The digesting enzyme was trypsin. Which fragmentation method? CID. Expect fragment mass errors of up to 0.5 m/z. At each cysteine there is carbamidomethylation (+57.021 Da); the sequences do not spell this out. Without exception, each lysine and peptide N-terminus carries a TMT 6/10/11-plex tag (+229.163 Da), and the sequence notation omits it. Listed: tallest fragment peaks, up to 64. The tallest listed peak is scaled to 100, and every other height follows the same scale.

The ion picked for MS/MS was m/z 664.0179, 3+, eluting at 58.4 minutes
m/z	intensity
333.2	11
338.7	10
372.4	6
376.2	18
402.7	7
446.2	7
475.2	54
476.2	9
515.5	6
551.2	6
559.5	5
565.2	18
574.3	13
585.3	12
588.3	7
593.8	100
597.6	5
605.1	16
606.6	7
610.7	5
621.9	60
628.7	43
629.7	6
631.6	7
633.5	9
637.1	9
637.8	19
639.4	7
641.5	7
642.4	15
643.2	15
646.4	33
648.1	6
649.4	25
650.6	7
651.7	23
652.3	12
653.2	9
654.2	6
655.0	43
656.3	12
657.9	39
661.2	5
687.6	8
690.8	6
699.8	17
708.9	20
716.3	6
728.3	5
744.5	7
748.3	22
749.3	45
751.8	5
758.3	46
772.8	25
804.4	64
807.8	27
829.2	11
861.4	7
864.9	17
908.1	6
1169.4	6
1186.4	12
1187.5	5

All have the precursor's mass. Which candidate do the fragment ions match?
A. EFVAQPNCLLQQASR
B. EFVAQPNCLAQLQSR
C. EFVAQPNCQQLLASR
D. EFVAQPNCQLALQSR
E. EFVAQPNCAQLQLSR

Option C: EFVAQPNCQQLLASR.

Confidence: very strong, 99%
Labelled peaks:
y3	333.2
y4	446.2
y5	559.5
y6	687.6
y10	1186.4
y10^2	593.8
y11^2	657.9
b4^2	338.7
b5	804.4
b9^2	652.3
b10^2	716.3
b11^2	772.8
b12^2	829.2
b13^2	864.9
y10 M+1	1187.5